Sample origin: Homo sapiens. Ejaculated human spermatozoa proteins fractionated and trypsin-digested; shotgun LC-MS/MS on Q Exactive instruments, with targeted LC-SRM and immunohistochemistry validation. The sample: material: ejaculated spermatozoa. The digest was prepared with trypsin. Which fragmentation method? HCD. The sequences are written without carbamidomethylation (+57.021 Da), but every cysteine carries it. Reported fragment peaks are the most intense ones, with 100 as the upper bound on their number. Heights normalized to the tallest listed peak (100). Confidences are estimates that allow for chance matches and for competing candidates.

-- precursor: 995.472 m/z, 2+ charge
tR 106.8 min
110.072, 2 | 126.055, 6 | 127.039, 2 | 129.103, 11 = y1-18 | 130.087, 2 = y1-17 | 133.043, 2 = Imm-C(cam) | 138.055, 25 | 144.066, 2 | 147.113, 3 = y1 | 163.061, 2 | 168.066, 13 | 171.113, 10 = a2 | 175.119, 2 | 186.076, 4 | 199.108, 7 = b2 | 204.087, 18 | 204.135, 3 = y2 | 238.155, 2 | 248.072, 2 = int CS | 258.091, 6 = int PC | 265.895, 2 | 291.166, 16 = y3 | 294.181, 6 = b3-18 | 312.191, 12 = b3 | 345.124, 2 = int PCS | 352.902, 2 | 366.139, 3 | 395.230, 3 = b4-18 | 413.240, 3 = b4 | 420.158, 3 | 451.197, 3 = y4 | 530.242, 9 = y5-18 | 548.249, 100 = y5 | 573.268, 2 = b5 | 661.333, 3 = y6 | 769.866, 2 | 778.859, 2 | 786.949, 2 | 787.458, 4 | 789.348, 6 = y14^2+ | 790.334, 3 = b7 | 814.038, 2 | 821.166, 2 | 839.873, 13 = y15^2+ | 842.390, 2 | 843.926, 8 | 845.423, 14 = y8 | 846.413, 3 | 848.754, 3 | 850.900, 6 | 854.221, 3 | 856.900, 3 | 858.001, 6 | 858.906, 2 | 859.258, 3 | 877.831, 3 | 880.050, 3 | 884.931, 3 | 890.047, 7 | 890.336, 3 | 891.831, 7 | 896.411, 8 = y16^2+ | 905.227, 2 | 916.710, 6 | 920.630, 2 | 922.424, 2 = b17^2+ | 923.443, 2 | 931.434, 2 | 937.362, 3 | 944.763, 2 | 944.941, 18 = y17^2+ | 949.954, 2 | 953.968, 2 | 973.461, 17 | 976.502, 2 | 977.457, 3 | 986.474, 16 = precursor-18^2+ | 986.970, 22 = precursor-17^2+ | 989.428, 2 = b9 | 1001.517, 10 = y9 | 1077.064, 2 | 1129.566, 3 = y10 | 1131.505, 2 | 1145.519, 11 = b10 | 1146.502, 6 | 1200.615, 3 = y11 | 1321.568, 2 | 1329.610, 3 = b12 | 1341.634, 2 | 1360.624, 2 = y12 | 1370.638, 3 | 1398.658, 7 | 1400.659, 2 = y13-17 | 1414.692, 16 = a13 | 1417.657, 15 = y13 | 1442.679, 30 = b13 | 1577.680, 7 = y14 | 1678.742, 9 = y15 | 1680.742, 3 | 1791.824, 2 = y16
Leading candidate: TPLTCGCAQRPSIPCSGK
Posterior probability: 0.99
Chemical formula: C80H136N26O27S3
Share of listed intensity explained: 64%
Cleavages seen: 16 of 17
Precursor neutral mass: 1988.929 Da
Stretches of unproven order: P11-S12